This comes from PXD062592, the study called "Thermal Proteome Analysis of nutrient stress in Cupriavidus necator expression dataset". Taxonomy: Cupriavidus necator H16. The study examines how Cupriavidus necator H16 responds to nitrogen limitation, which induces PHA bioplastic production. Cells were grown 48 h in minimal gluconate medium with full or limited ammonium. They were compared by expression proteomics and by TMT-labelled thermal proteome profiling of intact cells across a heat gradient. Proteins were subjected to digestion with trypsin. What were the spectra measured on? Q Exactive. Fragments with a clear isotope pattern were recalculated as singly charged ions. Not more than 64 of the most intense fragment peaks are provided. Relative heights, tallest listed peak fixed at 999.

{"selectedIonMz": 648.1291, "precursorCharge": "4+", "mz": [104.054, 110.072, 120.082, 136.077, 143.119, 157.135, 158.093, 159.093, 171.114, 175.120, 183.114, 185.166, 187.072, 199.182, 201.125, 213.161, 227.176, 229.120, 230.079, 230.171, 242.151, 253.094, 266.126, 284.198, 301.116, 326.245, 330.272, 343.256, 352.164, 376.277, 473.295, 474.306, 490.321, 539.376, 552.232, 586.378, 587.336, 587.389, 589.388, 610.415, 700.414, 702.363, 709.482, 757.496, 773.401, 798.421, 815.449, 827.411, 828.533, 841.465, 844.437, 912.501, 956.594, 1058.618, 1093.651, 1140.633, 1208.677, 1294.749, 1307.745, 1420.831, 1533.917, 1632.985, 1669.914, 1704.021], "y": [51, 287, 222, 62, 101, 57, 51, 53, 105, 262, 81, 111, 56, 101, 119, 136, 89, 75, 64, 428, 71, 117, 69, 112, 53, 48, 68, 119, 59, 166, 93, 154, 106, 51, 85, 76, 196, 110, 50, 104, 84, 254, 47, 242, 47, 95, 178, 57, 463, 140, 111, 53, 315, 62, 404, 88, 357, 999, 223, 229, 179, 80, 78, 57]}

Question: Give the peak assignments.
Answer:
  175.12 y(1)+ +R
  474.31 y(4)+ +SLV
  587.39 y(5)+ +L
  757.50 y(7)+ +GL
  828.53 y(8)+ +A
  956.59 y(9)+ +Q
  1093.65 y(10)+ +H
  1208.68 y(11)+ +D
  1307.75 y(12)+ +V
  1420.83 y(13)+ +L
  1533.92 y(14)+ +L
  1632.99 y(15)+ +V
  1704.02 y(16)+ +A
  229.12 b(2)+ +LD
  586.38 b(3)+ +K[TMT6plex]
  815.45 b(5)+ +ND
  158.09 y(1)-NH3+
  798.42 b(5)-NH3+
  201.13 a(2)+
  143.12 internal-AV-CO
  171.11 internal-AV
  185.17 internal-VL-CO
  187.07 internal-DA
  199.18 internal-LL-CO
  213.16 internal-VL
  227.18 internal-LL
  230.08 internal-ND
  242.15 internal-AAV
  253.09 internal-DH
  266.13 internal-HQ
  284.20 internal-AVL
  301.12 internal-NDA
  326.25 internal-VLL
  352.16 internal-VDH
  473.30 internal-DK[TMT6plex]
  587.34 internal-DK[TMT6plex]N
  702.36 internal-DK[TMT6plex]ND
  110.07 immonium H
  230.17 tag ion

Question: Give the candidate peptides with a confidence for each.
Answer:
* LDK[TMT6plex]NDAAVLLVDHQAGLLSLVR - 99%

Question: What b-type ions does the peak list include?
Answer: b2, b3 and b5.

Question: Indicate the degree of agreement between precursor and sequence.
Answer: A theoretical m/z of 648.1286 puts the error at +0.8 ppm.

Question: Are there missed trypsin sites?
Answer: 1, located after K3.

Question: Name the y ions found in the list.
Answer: y1, y4, y5, y7, y8, y9, y10, y11, y12, y13, y14, y15 and y16.